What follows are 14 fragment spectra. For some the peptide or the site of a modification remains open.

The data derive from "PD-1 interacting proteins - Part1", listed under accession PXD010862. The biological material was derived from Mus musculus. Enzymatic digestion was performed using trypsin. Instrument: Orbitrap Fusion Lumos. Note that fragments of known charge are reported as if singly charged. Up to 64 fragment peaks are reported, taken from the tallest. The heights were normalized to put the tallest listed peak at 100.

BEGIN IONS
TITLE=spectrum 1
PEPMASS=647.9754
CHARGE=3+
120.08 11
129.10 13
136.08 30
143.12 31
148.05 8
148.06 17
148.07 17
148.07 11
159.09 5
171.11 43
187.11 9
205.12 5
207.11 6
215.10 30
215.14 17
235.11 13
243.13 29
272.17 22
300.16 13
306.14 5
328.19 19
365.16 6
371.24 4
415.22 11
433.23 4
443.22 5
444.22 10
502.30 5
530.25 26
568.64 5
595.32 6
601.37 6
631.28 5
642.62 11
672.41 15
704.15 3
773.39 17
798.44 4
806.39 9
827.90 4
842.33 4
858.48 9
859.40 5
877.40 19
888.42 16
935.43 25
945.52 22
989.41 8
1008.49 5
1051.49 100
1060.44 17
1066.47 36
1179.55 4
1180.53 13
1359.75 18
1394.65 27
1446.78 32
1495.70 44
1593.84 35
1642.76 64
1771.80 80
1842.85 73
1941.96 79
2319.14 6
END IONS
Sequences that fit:
- VAEFTTNLMEE(cam)EEKSK: 20%
- VAEFTTNLMEEE(cam)EKSK: 20%
- VAEFTTNLMEEEE(cam)KSK: 20%
- VAEFTTNLMEEEEK(cam)SK: 15%
The doubt is over which residue is modified.
Peak labels, assuming the first: 1771.80 = y14, 1842.85 = y15, 1642.76 = y13, 1495.70 = y12, 171.11 = b2, 1066.47 = y8, 143.12 = a2, 1394.65 = y11, 935.43 = y7, 877.40 = y14-H2O++, 300.16 = b3, 129.10 = y1-H2O, 120.08 = F immonium, 806.39 = y6, 1179.55 = y9

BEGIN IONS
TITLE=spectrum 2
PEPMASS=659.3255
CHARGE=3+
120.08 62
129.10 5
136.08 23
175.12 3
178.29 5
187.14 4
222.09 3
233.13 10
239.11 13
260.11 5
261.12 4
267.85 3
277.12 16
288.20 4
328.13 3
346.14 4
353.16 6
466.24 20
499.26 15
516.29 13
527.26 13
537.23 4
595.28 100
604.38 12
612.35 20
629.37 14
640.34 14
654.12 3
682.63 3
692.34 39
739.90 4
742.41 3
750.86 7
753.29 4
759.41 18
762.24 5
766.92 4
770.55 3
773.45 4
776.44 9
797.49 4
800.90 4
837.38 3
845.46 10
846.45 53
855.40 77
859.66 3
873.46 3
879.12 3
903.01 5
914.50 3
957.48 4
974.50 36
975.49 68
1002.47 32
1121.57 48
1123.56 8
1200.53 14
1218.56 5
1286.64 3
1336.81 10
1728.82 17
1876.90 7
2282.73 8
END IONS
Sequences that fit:
- THNLEPYFES(-h2o)FINNLR: 80%
- THNLEPYFE(-h2o)SFINNLR: 10%
The doubt is over which residue is modified.
Peak labels, assuming the first: 595.28 = b5, 855.40 = b7, 120.08 = F immonium, 1121.57 = y9, 692.34 = b6, 974.50 = y8, 1002.47 = b8, 136.08 = Y immonium, 612.35 = y5-NH3, 466.24 = b4, 759.41 = y6-NH3, 277.12 = int(FE), 499.26 = y4-NH3, 1200.53 = b10, 629.37 = y5, 516.29 = y4, 239.11 = b2, 845.46 = y7, 233.13 = int(PY-CO), 776.44 = y6, 353.16 = b3, 346.14 = int(FES(-h2o)), 261.12 = int(PY), 288.20 = y2, 957.48 = y8-NH3, 537.23 = int(EPYF), 175.12 = y1, 837.38 = b7-H2O, 328.13 = int(FES(-h2o)-H2O)

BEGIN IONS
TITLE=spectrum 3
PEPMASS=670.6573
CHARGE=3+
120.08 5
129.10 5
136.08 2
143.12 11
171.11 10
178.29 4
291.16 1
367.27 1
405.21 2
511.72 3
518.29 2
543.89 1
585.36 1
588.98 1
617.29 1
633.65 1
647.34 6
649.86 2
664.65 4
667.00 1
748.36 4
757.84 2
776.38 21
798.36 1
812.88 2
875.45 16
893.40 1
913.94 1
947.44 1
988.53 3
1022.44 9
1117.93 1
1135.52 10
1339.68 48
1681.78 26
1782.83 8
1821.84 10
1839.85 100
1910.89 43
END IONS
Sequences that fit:
- VAGTGEGGLEELVEELNSGK + a sodium ion in place of a proton (+21.982 Da) (site open): 90%
Peak labels: 1839.85 = y18, 1910.89 = y19, 1681.78 = y16, 776.38 = y7, 875.45 = y8, 143.12 = a2, 1821.84 = y18-H2O, 1135.52 = b12, 171.11 = b2, 1022.44 = b11, 1782.83 = y17, 647.34 = y6, 129.10 = y1-H2O, 748.36 = y14++, 664.65 = prec-H2O+++, 988.53 = y9, 812.88 = y15++, 405.21 = y4, 518.29 = y5, 893.40 = b10, 947.44 = y19-NH3++, 291.16 = y3

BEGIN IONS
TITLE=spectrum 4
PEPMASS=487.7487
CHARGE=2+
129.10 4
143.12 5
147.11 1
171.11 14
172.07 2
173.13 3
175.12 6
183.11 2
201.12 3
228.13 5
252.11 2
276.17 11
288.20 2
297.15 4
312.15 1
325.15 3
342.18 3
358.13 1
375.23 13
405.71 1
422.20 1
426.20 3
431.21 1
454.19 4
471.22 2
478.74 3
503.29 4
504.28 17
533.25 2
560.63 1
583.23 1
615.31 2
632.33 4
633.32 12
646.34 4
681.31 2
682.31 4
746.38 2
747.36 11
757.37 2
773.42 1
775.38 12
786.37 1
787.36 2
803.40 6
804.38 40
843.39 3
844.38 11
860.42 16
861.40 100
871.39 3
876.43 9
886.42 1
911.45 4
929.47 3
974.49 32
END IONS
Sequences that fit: not identified

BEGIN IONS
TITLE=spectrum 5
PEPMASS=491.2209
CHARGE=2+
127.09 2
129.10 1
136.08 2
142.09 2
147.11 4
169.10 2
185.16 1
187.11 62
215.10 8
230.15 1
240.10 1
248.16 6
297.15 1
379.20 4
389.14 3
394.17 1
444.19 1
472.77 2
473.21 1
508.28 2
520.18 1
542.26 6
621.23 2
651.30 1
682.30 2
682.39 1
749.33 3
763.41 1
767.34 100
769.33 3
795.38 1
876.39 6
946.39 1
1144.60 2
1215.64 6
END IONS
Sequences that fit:
- DVD(-h2o)GAYMTK: 85%
Peak labels: 767.34 = y7, 187.11 = a2, 215.10 = b2, 248.16 = y2, 542.26 = y4, 379.20 = y3, 147.11 = y1, 389.14 = int(D(-h2o)GAY), 749.33 = y7-H2O, 136.08 = Y immonium, 129.10 = y1-H2O, 230.15 = y2-H2O

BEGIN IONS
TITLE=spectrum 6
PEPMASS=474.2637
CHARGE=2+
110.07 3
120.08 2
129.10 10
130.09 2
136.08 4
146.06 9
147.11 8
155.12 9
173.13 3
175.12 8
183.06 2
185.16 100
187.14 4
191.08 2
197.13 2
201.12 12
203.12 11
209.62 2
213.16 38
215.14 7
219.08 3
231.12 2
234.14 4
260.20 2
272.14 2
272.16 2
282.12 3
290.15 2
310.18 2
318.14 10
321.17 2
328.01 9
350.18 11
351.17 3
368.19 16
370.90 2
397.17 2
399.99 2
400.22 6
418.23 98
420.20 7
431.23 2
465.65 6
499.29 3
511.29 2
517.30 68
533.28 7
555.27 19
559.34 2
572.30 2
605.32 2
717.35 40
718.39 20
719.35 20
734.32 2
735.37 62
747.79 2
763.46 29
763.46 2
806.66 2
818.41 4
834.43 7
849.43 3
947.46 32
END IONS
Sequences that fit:
- LVW(diox)VPSSK: 90%
Peak labels: 185.16 = a2, 418.23 = y4, 517.30 = y5, 735.37 = y6, 717.35 = y6-H2O, 213.16 = b2, 368.19 = y6++, 318.14 = int(VW(diox)), 129.10 = y1-H2O, 147.11 = y1, 834.43 = y7, 400.22 = y4-H2O, 234.14 = y2, 499.29 = y5-H2O, 431.23 = b3, 197.13 = int(VP), 321.17 = y3, 130.09 = y1-NH3, 209.62 = y4++, 290.15 = int(VW(diox)-CO)

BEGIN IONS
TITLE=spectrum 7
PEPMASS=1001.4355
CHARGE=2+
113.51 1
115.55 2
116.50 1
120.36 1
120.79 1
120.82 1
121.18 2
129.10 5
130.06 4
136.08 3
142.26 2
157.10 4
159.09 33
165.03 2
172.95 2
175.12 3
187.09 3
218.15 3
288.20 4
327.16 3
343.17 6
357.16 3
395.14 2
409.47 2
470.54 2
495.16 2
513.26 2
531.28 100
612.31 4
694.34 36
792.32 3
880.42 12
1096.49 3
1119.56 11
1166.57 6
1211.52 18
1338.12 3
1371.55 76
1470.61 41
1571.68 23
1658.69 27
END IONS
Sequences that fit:
- GVWSTVC(cam)DSEWYPSEAK selected as M+1: 99%
Peak labels: 531.28 = y5, 1371.55 = y11, 694.34 = y6, 159.09 = W immonium, 1658.69 = y14, 1571.68 = y13, 1211.52 = y10, 880.42 = y7, 343.17 = b3, 129.10 = a2, 612.31 = b6-H2O, 157.10 = b2, 1096.49 = y9, 218.15 = y2, 136.08 = Y immonium, 513.26 = y5-H2O

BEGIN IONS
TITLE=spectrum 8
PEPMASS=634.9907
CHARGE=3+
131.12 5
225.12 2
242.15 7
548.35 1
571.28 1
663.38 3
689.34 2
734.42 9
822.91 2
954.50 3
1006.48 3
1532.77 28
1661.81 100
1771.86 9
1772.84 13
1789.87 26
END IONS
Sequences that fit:
- IQEGVESLAGYADIFLR with a sodium ion in place of a proton (+21.982 Da); the site is not settled: 90%
Peak labels: 1661.81 = y15, 1532.77 = y14, 1789.87 = y16, 1772.84 = y16-NH3, 1771.86 = y16-H2O, 734.42 = y6, 242.15 = b2, 954.50 = y8, 663.38 = y5, 1006.48 = b10, 225.12 = b2-NH3, 548.35 = y4

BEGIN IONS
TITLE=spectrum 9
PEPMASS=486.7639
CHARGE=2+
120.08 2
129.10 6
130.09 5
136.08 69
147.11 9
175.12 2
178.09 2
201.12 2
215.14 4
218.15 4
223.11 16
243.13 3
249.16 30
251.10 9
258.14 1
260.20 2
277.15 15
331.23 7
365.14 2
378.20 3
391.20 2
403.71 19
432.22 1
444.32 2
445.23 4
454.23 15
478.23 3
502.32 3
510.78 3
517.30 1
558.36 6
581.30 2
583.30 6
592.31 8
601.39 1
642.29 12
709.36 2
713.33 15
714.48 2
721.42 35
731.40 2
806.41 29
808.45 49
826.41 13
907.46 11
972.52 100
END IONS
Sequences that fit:
- YSYNLLAK selected as M+1: 99%
Peak labels: 136.08 = Y immonium, 808.45 = y7, 721.42 = y6, 223.11 = a2, 147.11 = y1, 251.10 = b2, 331.23 = y3, 129.10 = y1-H2O, 558.36 = y5, 130.09 = y1-NH3, 218.15 = y2, 478.23 = int(SYNL), 201.12 = y2-NH3, 391.20 = int(YNL), 444.32 = y4, 365.14 = int(SYN)

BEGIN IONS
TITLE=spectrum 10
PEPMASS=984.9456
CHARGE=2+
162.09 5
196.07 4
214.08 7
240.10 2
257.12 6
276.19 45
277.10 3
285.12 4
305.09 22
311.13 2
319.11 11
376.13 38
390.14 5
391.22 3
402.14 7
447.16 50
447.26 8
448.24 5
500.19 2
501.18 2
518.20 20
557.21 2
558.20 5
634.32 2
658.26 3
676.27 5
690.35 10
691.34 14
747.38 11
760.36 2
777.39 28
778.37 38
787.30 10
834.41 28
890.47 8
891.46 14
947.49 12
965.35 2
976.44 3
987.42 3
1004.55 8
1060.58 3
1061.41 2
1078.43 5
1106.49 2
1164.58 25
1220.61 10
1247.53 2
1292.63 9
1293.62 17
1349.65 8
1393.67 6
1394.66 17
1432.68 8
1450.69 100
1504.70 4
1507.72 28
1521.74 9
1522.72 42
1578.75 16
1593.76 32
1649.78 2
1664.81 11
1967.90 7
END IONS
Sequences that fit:
- (carb)-EMGMLAEC(cam)LLTEIQC(cam)K: 35%
Peak labels: 778.37 = y6, 1164.58 = y9, 1293.62 = y10, 891.46 = y7, 787.30 = b7-H2O, 1004.55 = y8, 1078.43 = b9, 676.27 = b6, 658.26 = b6-H2O, 976.44 = prec-NH3++, 760.36 = y6-H2O, 965.35 = b8

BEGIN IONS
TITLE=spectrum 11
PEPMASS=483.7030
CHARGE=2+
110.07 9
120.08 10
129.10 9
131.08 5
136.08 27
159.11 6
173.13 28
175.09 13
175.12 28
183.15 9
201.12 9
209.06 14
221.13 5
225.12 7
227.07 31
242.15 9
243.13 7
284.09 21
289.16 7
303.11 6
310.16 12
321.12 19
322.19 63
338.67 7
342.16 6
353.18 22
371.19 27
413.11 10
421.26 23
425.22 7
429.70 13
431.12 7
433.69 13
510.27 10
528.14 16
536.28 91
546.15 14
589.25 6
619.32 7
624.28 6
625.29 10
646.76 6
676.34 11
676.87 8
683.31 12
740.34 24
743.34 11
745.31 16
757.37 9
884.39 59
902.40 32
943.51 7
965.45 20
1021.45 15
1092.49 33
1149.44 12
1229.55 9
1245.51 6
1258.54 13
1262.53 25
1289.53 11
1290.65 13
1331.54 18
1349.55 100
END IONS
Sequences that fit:
- EN(-nh3)GM(ox)DVFR: 75%
Peak labels: 536.28 = y4, 322.19 = y2, 227.07 = b2, 175.12 = y1, 740.34 = y6, 421.26 = y3, 284.09 = b3, 528.14 = b5-H2O, 209.06 = b2-H2O, 546.15 = b5, 310.16 = y5-CH4SO++, 683.31 = y5, 676.34 = y6-CH4SO, 413.11 = b4-H2O, 120.08 = F immonium, 619.32 = y5-CH4SO, 431.12 = b4, 342.16 = y5++

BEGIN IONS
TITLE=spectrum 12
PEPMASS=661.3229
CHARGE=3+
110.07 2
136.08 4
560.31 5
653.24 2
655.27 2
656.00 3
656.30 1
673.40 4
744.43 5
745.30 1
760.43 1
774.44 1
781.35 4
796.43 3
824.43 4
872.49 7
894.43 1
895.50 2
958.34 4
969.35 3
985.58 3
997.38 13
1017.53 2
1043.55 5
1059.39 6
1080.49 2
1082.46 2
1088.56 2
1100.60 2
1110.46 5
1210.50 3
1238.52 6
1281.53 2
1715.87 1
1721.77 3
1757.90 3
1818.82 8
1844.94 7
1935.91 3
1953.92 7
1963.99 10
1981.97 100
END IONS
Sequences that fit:
- M(ox)HT(-h2o)TFEHDIQALGTQVR: 15%
- M(ox)HTT(-h2o)FEHDIQALGTQVR: 15%
- M(ox)HTTFE(-h2o)HDIQALGTQVR: 10%
The doubt is over which residue is modified.
Peak labels, assuming the first: 997.38 = b8, 872.49 = y8, 1238.52 = b10, 744.43 = y7, 560.31 = y5, 1110.46 = b9, 673.40 = y6, 985.58 = y9, 1082.46 = a9, 1100.60 = y10, 110.07 = H immonium, 745.30 = b6

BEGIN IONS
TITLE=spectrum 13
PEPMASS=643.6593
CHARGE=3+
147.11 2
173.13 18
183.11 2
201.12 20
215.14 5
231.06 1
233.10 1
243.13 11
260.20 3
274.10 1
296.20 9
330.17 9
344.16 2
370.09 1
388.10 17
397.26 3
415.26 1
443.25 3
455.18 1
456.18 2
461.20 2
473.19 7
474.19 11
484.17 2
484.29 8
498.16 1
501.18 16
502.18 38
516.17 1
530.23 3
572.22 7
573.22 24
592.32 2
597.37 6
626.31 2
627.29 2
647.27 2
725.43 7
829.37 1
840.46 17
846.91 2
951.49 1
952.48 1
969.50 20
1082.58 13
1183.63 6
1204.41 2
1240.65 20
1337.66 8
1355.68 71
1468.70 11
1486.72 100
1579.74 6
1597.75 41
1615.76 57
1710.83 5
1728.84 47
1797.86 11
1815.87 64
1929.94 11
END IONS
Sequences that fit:
- ISIEMN(deam)GTLEDQLSHLK: 99%
Peak labels: 1486.72 = y13, 1355.68 = y12, 1815.87 = y16, 1615.76 = y14, 1728.84 = y15, 1597.75 = y14-H2O, 201.12 = b2, 969.50 = y8, 1240.65 = y11, 173.13 = a2, 840.46 = y7, 1082.58 = y9, 1797.86 = y16-H2O, 243.13 = int(IE), 1468.70 = y13-H2O, 330.17 = int(SIE), 296.20 = b3-H2O, 484.29 = y4, 1337.66 = y12-H2O, 725.43 = y6, 1183.63 = y10, 597.37 = y5, 1710.83 = y15-H2O, 215.14 = int(TL), 260.20 = y2, 443.25 = b4, 397.26 = y3, 147.11 = y1, 461.20 = int(SIEM), 183.11 = b2-H2O, 592.32 = y10++, 829.37 = b8-H2O, 951.49 = y8-H2O, 415.26 = a4, 952.48 = y8-NH3, 274.10 = int(N(deam)GT)

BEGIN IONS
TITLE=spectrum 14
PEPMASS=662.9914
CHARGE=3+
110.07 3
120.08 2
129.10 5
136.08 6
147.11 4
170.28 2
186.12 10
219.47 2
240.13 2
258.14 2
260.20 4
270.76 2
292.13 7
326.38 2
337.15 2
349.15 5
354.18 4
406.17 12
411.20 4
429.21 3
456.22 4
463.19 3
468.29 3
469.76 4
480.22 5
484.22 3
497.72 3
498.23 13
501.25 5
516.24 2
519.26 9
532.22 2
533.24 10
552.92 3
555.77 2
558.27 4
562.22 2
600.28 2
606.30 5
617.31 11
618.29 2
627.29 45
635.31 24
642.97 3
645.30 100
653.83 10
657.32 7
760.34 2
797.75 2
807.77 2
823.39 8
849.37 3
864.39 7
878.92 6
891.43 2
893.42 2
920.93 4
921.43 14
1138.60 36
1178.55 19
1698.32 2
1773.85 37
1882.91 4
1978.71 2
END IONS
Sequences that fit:
- NVQDAIADAEQRGEHALK with a sodium ion in place of a proton (+21.982 Da) (unlocalised): 40%
Peak labels: 645.30 = b6-H2O, 1773.85 = y16, 1138.60 = y10, 653.83 = y12-H2O++, 186.12 = a2, 823.39 = y15++, 657.32 = prec-NH3+++, 864.39 = b16++, 878.92 = y16-NH3++, 129.10 = y1-H2O, 469.76 = y8++, 920.93 = b17++, 147.11 = y1, 260.20 = y2, 849.37 = b8, 468.29 = y4, 110.07 = H immonium, 532.22 = b5-H2O, 760.34 = b14++